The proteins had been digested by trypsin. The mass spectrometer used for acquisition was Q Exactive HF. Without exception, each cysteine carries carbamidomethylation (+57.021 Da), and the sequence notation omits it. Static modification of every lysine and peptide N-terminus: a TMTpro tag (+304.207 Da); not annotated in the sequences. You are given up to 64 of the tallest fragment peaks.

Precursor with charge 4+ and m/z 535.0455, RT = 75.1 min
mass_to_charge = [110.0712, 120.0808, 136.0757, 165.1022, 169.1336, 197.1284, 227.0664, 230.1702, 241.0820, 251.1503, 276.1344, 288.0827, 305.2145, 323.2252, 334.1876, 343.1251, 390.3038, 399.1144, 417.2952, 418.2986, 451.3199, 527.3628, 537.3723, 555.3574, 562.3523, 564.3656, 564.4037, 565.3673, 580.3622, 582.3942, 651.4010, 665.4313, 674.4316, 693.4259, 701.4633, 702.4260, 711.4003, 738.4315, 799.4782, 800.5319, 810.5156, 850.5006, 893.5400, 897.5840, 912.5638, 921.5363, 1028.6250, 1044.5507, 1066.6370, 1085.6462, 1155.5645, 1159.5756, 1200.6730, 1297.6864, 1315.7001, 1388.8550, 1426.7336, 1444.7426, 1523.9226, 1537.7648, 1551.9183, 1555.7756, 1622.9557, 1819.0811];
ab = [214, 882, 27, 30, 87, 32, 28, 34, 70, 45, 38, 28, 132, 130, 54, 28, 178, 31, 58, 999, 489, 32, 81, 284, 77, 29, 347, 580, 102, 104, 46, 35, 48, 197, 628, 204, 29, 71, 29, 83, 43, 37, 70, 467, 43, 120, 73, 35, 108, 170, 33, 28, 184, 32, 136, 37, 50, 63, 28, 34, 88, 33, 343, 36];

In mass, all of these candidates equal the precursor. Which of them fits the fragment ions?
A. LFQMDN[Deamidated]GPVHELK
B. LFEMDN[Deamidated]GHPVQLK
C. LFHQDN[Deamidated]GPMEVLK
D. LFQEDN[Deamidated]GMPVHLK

D, sequence LFQEDN[Deamidated]GMPVHLK.

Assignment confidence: very high, 98%
Annotated peaks: 110.0712 Imm-H | 120.0808 Imm-F | 169.1336 int(PV-28) | 197.1284 int(PV) | 251.1503 int(HL) | 276.1344 int(FQ) | 288.0827 int(DN[Deamidated]G) | 305.2145 whole tag | 334.1876 int(PVH) | 390.3038 a1 | 418.2986 b1 | 451.3199 y1 | 537.3723 a2 | 564.4037 y2 | 565.3673 b2 | 665.4313 a3 | 693.4259 b3 | 701.4633 y3 | 800.5319 y4 | 897.5840 y5 | 1028.6250 y6 | 1085.6462 y7 | 1200.6730 y8 | 1297.6864 y9-18 | 1315.7001 y9 | 1426.7336 y10-18 | 1444.7426 y10